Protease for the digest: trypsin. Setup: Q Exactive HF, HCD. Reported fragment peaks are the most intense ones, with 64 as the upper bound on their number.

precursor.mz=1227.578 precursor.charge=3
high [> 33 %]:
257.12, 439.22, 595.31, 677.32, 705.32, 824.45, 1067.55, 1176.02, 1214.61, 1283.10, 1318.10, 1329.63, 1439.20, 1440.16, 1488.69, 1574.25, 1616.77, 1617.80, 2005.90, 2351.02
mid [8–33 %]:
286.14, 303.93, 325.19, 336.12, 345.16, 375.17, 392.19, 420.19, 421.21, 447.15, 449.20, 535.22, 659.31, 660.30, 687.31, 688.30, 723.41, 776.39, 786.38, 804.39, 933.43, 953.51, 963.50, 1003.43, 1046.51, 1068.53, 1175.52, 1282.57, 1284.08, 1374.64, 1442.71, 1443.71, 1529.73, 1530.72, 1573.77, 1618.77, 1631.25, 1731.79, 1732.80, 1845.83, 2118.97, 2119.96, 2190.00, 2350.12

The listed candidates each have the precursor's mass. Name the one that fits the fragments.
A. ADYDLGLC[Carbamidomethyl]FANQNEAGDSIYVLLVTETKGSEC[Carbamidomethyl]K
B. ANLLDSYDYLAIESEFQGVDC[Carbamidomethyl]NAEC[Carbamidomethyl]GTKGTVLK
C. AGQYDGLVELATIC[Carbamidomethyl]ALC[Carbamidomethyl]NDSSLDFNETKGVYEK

C.

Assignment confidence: 99%
Fragment ions: [(257.12, "b3"), (286.14, "int. DGL"), (336.12, "int. YDG"), (345.16, "int. IC[Carbamidomethyl]A"), (375.17, "int. TIC[Carbamidomethyl]"), (392.19, "a4"), (420.19, "b4"), (421.21, "y3-H2O"), (439.22, "y3"), (449.20, "int. YDGL"), (535.22, "b5"), (595.31, "y5"), (677.32, "a7"), (687.31, "b7-H2O"), (688.30, "b7-NH3"), (705.32, "b7"), (723.41, "y6"), (776.39, "a8"), (786.38, "b8-H2O"), (804.39, "b8"), (824.45, "y7"), (933.43, "b9"), (953.51, "y8"), (1003.43, "y17^2"), (1046.51, "b10"), (1067.55, "y9"), (1175.52, "y20^2"), (1176.02, "y20^2 iso1"), (1214.61, "y10"), (1282.57, "y22^2"), (1318.10, "y23^2"), (1329.63, "y11"), (1374.64, "y24^2"), (1439.20, "y25^2"), (1442.71, "y12"), (1443.71, "y12 iso1"), (1488.69, "y26^2"), (1529.73, "y13"), (1530.72, "y13 iso1"), (1573.77, "y28^2"), (1616.77, "y14"), (1631.25, "y29^2"), (1731.79, "y15"), (1732.80, "y15 iso1"), (1845.83, "y16"), (2005.90, "y17"), (2118.97, "y18"), (2119.96, "y18 iso1"), (2190.00, "y19")]